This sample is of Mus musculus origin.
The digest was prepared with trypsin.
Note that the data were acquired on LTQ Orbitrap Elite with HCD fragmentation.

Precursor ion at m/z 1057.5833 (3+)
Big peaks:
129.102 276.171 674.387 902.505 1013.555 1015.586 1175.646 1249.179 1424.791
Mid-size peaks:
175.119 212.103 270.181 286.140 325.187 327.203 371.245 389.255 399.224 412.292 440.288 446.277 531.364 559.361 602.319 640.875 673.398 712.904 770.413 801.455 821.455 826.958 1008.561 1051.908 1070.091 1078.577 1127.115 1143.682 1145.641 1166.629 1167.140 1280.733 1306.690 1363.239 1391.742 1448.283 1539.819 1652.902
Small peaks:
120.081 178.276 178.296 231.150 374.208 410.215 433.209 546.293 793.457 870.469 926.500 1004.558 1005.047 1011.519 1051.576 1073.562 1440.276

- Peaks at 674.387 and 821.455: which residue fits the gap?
  For a gap of 147.068, the match is phenylalanine (F), with residue mass 147.068.

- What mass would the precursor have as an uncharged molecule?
  Multiplying (m/z − 1.00728) by 3 gives a neutral mass of 3169.728 Da.

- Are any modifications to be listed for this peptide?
  Modifications to report: none.

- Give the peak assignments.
  175.119 is y1, 673.398 is y6, 801.455 is y7, 902.505 is y8, 1015.586 is y9, 1143.682 is y10, 1280.733 is y11, 640.875 is y11++, 1424.791 is y13, 712.904 is y13++, 1539.819 is y14, 770.413 is y14++, 1652.902 is y15, 826.958 is y15++, 1013.555 is y18++, 1070.091 is y19++, 1127.115 is y20++, 1175.646 is y21++, 1249.179 is y22++, 1306.690 is y23++, 1363.239 is y24++, 1391.742 is y25++, 1448.283 is y26++, 1008.561 is y27+++, 276.171 is b2, 389.255 is b3, 446.277 is b4, 559.361 is b5, 674.387 is b6, 821.455 is b7, 1145.641 is b10, 1078.577 is b19++, 1004.558 is y18-H2O++, 1005.047 is y18-NH3++, 1166.629 is y21-H2O++, 1167.140 is y21-NH3++, 371.245 is b3-H2O, 531.364 is a5, 793.457 is a7, 1051.576 is precursor-H2O+++, 1051.908 is precursor-NH3+++, 212.103 is internal-PN, 286.140 is internal-GLD, 325.187 is internal-PNL, 374.208 is internal-LPY, 399.224 is internal-LGLD, 410.215 is internal-GSHK, 412.292 is internal-KLGL, 433.209 is internal-GLDF, 602.319 is internal-PYLID, 120.081 is Imm-F

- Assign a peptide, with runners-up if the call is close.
  FKLGLDFPNLPYLIDGSHKITQSNAILR
Confidence in the match: 99%